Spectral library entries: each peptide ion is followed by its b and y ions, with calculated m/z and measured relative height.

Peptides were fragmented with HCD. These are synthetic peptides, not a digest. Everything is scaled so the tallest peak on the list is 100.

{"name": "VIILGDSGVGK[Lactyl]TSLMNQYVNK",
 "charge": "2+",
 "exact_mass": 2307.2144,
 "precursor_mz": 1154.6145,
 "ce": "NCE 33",
 "peakList": {"147.113": [8, "y1"], "213.160": [100, "b2"], "261.156": [35, "y2"], "326.244": [57, "b3"], "360.224": [17, "y3"], "439.328": [5, "b4"], "496.349": [2, "b5"], "523.287": [19, "y4"], "651.346": [11, "y5"], "755.430": [10, "b8"], "765.389": [26, "y6"], "854.498": [4, "b9"], "896.429": [22, "y7"], "911.520": [2, "b10"], "1009.514": [9, "y8"], "1096.546": [18, "y9"], "1197.593": [32, "y10"], "1299.715": [5, "b13"], "1397.709": [8, "y11"], "1454.731": [31, "y12"], "1553.799": [6, "y13"], "1610.821": [8, "y14"], "1697.853": [6, "y15"], "1812.880": [3, "y16"], "1869.901": [7, "y17"], "1982.985": [2, "y18"]}}

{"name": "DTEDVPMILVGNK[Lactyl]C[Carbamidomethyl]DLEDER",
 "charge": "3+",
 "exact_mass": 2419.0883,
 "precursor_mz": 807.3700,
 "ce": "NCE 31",
 "peakList": {"175.119": [43, "y1"], "217.082": [60, "b2"], "304.162": [69, "y2"], "346.124": [22, "b3"], "419.188": [26, "y3"], "461.151": [100, "b4"], "548.231": [28, "y4"], "560.220": [26, "b5"], "654.280": [2, "y10++"], "657.273": [3, "b6"], "661.315": [26, "y5"], "776.342": [38, "y6"], "788.313": [10, "b7"], "901.397": [13, "b8"], "930.945": [2, "y15++"], "1014.481": [5, "b9"], "1113.550": [2, "b10"], "1170.571": [2, "b11"], "1307.553": [17, "y10"], "1644.761": [1, "b14"]}}

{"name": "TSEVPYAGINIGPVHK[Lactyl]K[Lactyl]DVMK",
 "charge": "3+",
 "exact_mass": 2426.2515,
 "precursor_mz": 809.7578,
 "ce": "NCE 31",
 "peakList": {"147.113": [22, "y1"], "189.087": [27, "b2"], "278.153": [18, "y2"], "318.130": [88, "b3"], "377.222": [14, "y3"], "417.198": [26, "b4"], "492.249": [6, "y4"], "515.273": [2, "y7++"], "613.334": [6, "y9++"], "641.845": [6, "y10++"], "692.365": [5, "y5"], "698.387": [4, "y11++"], "748.351": [1, "b7"], "755.408": [10, "y12++"], "768.396": [1, "b15++"], "805.373": [4, "b8"], "811.950": [7, "y13++"], "840.461": [18, "y14++"], "868.454": [4, "b16++"], "875.980": [32, "y15++"], "892.481": [36, "y6"], "957.511": [7, "y16++"], "968.512": [2, "b17++"], "1006.038": [100, "y17++"], "1032.500": [1, "b10"], "1120.093": [1, "y19++"], "1128.608": [1, "y8"], "1145.584": [5, "b11"], "1202.605": [1, "b12"], "1225.661": [6, "y9"], "1282.682": [31, "y10"], "1395.766": [6, "y11"], "1509.809": [8, "y12"], "1622.893": [1, "y13"], "1679.915": [1, "y14"], "1750.952": [1, "y15"]}}

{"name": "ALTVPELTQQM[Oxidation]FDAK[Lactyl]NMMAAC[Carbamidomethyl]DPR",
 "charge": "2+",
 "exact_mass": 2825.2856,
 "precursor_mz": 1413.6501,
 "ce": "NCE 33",
 "peakList": {"175.119": [11, "y1"], "185.128": [9, "b2"], "272.172": [100, "y2"], "286.176": [15, "b3"], "385.245": [2, "b4"]}}

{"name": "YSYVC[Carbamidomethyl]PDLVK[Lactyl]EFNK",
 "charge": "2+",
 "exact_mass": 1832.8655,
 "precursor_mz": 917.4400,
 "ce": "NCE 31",
 "peakList": {"147.113": [7, "y1"], "251.103": [46, "b2"], "261.156": [16, "y2"], "408.224": [14, "y3"], "414.166": [46, "b3"], "475.271": [1, "y7++"], "513.234": [17, "b4"], "532.785": [1, "y8++"], "537.267": [23, "y4"], "581.311": [10, "y9++"], "649.310": [1, "b10++"], "661.326": [1, "y10++"], "673.265": [1, "b5"], "737.383": [44, "y5"], "835.908": [1, "y13++"], "836.451": [15, "y6"], "949.535": [15, "y7"], "998.429": [1, "b8"], "1064.562": [8, "y8"], "1161.615": [100, "y9"], "1297.613": [1, "b10"], "1321.646": [1, "y10"], "1573.724": [1, "b12"]}}

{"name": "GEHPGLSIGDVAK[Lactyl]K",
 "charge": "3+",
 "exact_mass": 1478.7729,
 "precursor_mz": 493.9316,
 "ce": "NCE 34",
 "peakList": {"147.113": [13, "y1"], "259.171": [6, "y4++"], "316.684": [1, "y5++"], "324.130": [44, "b3"], "339.664": [3, "b7++"], "347.229": [50, "y2"], "418.266": [81, "y3"], "478.204": [8, "b5"], "517.334": [42, "y4"], "591.289": [23, "b6"], "632.361": [22, "y5"], "678.321": [64, "b7"], "689.383": [100, "y6"], "791.405": [6, "b8"], "802.467": [4, "y7"], "848.426": [2, "b9"], "963.453": [12, "b10"]}}

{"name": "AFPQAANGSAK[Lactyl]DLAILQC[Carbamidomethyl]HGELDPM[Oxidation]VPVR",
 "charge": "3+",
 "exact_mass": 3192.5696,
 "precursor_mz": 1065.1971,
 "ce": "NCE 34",
 "peakList": {"175.119": [30, "y1"], "186.124": [6, "y3++"], "219.113": [9, "b2"], "371.240": [26, "y3"], "470.309": [7, "y4"], "515.261": [5, "b5"], "633.319": [6, "y11++"], "714.397": [100, "y6"], "829.424": [8, "y7"], "942.508": [8, "y8"], "1128.572": [14, "y10"], "1265.631": [12, "y11"], "1488.239": [5, "y27++"]}}

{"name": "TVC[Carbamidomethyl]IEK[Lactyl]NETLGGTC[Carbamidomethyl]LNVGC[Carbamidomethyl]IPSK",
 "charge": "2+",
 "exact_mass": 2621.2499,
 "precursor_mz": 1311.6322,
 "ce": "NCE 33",
 "peakList": {"147.113": [10, "y1"], "201.123": [16, "b2"], "234.145": [20, "y2"], "331.198": [100, "y3"], "444.282": [11, "y4"], "1819.868": [6, "y17"]}}

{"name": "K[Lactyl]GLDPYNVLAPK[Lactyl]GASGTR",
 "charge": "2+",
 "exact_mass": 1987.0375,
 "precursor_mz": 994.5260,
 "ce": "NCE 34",
 "peakList": {"175.119": [10, "y1"], "258.145": [24, "b2"], "276.167": [2, "y2"], "333.188": [4, "y3"], "371.229": [33, "b3"], "420.220": [6, "y4"], "486.256": [41, "b4"], "491.257": [4, "y5"], "548.279": [10, "y6"], "583.309": [1, "b5"], "746.372": [4, "b6"], "748.395": [4, "y7"], "749.401": [2, "b13++"], "828.436": [8, "b15++"], "845.448": [100, "y8"], "860.415": [4, "b7"], "916.485": [65, "y9"], "959.483": [7, "b8"], "1029.569": [70, "y10"], "1072.567": [1, "b9"], "1128.637": [24, "y11"], "1242.680": [22, "y12"], "1405.743": [9, "y13"], "1502.796": [61, "y14"], "1617.823": [7, "y15"], "1787.929": [1, "y17"]}}

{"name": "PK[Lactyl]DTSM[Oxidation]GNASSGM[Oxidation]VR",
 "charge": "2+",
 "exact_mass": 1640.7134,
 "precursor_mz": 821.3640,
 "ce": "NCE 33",
 "peakList": {"175.119": [65, "y1"], "298.176": [100, "b2"], "413.203": [75, "b3"], "478.244": [11, "y4"], "514.251": [32, "b4"], "652.308": [28, "y6"], "723.345": [20, "y7"], "894.410": [40, "y9"], "1041.445": [18, "y10"], "1128.477": [16, "y11"], "1344.552": [35, "y13"]}}